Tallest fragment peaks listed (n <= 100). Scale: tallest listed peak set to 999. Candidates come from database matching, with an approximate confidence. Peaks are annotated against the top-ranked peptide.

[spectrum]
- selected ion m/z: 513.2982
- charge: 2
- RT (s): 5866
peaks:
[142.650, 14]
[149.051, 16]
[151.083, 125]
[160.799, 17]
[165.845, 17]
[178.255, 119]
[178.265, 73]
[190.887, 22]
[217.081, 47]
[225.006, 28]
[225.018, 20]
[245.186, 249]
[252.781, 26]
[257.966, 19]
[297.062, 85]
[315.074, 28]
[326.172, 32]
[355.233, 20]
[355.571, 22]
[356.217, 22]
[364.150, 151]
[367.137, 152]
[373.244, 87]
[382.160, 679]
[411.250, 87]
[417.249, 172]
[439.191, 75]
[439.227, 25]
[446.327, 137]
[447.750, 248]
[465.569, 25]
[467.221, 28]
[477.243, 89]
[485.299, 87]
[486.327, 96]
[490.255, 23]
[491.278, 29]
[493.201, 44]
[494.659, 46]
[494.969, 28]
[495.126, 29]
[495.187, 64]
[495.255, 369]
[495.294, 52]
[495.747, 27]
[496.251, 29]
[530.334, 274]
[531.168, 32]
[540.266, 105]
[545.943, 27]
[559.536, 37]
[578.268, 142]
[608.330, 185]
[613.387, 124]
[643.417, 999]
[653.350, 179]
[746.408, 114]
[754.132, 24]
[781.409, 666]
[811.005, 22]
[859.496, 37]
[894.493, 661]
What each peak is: 245.186 y2 +LL | 373.244 y3 +Q | 486.327 y4 +L | 540.266 b5 | 653.350 b6 +L | 781.409 b7 +Q | 894.493 b8 +L | 355.233 y3-H2O | 356.217 y3-NH3
Plausible peptides:
* VPDDILQLL, 0.99
Modifications: none
Chemical formula: C47H80N10O15
Calculated monoisotopic mass: 1024.5805 Da
Precursor mass error: +1.3 ppm
Explained intensity: 28%
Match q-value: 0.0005
Order not shown by the fragments: V1-I5
Probably co-isolated: IFGVIIDTF (2+), giving 382.160 y3 | 417.249 b4 | 530.334 b5 | 608.330 y5 | 643.417 b6 | 859.496 b8

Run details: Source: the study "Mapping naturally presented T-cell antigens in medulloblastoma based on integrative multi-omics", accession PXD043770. The material is from Homo sapiens. The sample: material: brain tumor tissue; clinical group: medulloblastoma; extract: HLA class I immunoprecipitation (W6/32). Protease digestion: not performed. How were the spectra acquired? On Orbitrap Fusion Lumos, using CID.